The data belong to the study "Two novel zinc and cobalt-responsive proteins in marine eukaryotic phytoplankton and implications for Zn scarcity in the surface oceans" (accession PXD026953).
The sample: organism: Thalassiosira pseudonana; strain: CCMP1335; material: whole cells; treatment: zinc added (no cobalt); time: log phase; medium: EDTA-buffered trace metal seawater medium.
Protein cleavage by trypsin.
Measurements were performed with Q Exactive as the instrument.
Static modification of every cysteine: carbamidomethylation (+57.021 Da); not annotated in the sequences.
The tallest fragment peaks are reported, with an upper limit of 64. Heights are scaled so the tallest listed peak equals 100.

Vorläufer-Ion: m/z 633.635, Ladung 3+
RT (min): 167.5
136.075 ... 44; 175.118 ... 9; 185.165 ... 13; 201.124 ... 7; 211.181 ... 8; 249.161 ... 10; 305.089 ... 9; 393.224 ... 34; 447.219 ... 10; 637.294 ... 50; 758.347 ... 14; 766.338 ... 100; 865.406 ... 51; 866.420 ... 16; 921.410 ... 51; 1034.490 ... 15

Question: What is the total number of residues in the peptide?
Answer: Residues: 16.

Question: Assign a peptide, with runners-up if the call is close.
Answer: GSCKPDLYLVEEDFAR
Match confidence: 0.99

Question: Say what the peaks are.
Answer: 136.075 imm Y | 175.118 y1 | 305.089 b3 | 393.224 y3 | 637.294 y5 | 758.347 b7 | 766.338 y6 | 865.406 y7 | 921.410 b8 | 1034.490 b9